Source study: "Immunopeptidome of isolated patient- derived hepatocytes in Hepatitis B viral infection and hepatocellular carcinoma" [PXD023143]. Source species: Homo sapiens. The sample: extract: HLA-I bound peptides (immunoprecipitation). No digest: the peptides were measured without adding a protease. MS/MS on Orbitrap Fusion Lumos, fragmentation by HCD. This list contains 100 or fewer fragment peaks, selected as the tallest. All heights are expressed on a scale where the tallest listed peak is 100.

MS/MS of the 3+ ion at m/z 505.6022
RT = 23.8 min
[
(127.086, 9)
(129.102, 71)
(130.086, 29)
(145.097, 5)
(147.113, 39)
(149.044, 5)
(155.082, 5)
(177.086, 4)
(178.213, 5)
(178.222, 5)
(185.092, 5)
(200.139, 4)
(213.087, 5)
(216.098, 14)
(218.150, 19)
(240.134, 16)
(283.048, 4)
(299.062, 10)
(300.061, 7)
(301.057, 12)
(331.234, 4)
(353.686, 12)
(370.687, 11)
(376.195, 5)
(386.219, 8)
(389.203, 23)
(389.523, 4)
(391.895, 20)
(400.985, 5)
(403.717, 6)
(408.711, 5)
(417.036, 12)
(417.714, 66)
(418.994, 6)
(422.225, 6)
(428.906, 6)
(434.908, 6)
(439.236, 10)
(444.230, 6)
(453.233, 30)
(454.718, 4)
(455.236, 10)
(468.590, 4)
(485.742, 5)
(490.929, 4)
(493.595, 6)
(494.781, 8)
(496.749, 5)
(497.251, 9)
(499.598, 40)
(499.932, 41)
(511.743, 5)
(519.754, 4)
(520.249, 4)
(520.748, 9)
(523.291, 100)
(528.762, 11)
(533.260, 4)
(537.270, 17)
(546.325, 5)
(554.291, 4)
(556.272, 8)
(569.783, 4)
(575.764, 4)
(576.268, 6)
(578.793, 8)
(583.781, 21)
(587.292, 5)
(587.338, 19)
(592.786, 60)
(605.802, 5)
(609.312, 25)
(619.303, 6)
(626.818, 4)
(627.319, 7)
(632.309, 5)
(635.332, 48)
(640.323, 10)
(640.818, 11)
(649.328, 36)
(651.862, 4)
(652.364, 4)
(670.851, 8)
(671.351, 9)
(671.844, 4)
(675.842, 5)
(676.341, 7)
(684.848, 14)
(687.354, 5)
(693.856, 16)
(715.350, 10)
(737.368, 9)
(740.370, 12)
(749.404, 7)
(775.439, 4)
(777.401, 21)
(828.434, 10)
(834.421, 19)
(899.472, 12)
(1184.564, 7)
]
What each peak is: 129.10 [y1-H2O], 130.09 [y1-NH3], 147.11 [y1], 185.09 [a2], 200.14 [y2-H2O], 213.09 [b2], 216.10 [int QS], 218.15 [y2], 331.23 [y3], 370.69 [b7++], 391.90 [y11+++], 434.91 [y12+++], 468.59 [y13+++], 494.78 [y9++], 499.60 [prec-H2O+++], 499.93 [prec-NH3+++], 519.75 [b10-H2O++], 520.25 [b10-NH3++], 523.29 [y10++], 528.76 [b10++], 546.33 [y5], 583.78 [b11-H2O++], 587.34 [y11++], 592.79 [b11++], 640.32 [b12-H2O++], 640.82 [b12-NH3++], 649.33 [b12++], 651.86 [y12++], 652.36 [y12++ M+1], 675.84 [b13-H2O++], 676.34 [b13-H2O++ M+1], 684.85 [b13++], 740.37 [b7], 1184.56 [b11]
Top hit: [-17.0265]-QTEKGGRTQSQLAK
Probability: 99%
Could also be: nothing close
Elemental formula: C62H107N21O23
Precursor error: -0.1 ppm
Cleavages seen: 11 of 13
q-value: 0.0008
Protein's organism: Homo sapiens
Neutral mass: 1513.785 Da